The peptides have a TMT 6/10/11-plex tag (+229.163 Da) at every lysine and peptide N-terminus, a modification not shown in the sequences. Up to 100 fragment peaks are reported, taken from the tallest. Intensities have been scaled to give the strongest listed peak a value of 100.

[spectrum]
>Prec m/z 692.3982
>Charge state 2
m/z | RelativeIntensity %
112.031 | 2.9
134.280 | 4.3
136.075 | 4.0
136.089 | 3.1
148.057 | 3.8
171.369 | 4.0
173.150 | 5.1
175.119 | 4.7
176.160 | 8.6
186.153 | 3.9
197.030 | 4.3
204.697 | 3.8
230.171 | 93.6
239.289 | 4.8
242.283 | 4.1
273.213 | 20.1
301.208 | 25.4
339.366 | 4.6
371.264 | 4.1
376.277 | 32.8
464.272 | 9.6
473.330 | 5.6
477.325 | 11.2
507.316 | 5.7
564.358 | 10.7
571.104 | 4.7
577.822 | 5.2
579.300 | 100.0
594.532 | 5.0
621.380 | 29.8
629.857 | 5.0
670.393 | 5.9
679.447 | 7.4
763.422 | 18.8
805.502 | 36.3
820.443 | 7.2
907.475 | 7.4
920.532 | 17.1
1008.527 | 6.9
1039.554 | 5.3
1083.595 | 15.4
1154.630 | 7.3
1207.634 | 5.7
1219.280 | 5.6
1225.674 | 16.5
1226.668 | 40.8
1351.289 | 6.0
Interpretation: AYDIAGSTK
Match confidence: confident, 99%
Runners-up: none close
Mods: only the fixed ones; Calculated mass: 1382.7811 Da; Mass error: +0.5 ppm; Cleavages seen: 7 of 8; Measured neutral mass: 1382.782 Da; Order taken from the database: I4-A5
Fragment assignments:
136.075 Imm-Y
230.171 cleaved tag
273.213 a1
301.208 b1
376.277 y1
464.272 b2
477.325 y2
564.358 y3
579.300 b3
621.380 y4
763.422 b5
805.502 y6
820.443 b6
907.475 b7
920.532 y7
1008.527 b8
1083.595 y8

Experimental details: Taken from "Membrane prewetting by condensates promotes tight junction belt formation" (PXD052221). The sample was sourced from Canis lupus familiaris. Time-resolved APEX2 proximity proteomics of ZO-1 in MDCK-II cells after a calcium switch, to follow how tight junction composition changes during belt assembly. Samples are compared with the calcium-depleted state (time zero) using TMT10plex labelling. Recorded for this sample: strain: MDCK-II. Digestion was done with trypsin. Spectra from Orbitrap Fusion Lumos.